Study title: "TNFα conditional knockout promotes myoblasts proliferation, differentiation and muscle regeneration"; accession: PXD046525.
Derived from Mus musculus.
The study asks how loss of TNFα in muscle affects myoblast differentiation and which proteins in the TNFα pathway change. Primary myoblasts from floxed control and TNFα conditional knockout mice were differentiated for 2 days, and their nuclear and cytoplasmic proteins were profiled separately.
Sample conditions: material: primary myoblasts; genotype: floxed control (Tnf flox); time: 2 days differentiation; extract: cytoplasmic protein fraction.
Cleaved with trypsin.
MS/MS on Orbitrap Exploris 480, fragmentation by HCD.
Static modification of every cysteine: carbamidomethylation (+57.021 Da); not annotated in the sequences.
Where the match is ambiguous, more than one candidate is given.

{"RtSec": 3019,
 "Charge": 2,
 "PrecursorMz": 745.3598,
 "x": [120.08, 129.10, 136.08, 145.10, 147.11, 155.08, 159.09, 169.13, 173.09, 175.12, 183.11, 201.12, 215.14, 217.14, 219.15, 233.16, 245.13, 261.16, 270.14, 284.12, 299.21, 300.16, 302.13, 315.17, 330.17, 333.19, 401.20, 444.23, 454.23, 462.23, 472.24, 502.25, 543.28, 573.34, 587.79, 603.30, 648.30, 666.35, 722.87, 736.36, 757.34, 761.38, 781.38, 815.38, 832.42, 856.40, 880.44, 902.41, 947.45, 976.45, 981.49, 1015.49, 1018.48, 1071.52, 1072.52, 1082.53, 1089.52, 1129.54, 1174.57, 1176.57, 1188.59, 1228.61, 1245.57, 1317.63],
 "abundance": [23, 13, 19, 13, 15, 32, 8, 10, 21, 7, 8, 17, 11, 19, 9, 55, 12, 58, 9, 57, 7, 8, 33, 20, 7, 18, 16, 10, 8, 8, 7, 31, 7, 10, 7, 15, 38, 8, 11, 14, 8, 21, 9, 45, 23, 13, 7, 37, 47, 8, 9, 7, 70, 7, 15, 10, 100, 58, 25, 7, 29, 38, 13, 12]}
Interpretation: ATEVAADALGEEWK
Probability correct: 99%
Next best: none
Mods: none | Formula: C65H100N16O24 | Explained intensity: 48% | Organism: Mus musculus | Precursor neutral mass: 1488.705 Da | Specificity: one end was not made by the enzyme | Residues the ladder does not order: A1-T2, G10-E11
Fragment assignments:
* 129.10 = y1-H2O+
* 145.10 = a2+
* 147.11 = y1+
* 155.08 = b2-H2O+
* 159.09 = immonium W
* 173.09 = b2+
* 284.12 = b3-H2O+
* 300.16 = int(EVA)
* 302.13 = b3+
* 330.17 = int(TEV)
* 333.19 = y2+
* 401.20 = b4+
* 444.23 = y3-H2O+
* 454.23 = b5-H2O+
* 462.23 = y3+
* 472.24 = b5+
* 648.30 = y5+
* 736.36 = prec-H2O++
* 761.38 = y6+
* 832.42 = y7+
* 947.45 = y8+
* 1018.48 = y9+
* 1089.52 = y10+
* 1188.59 = y11+
* 1317.63 = y12+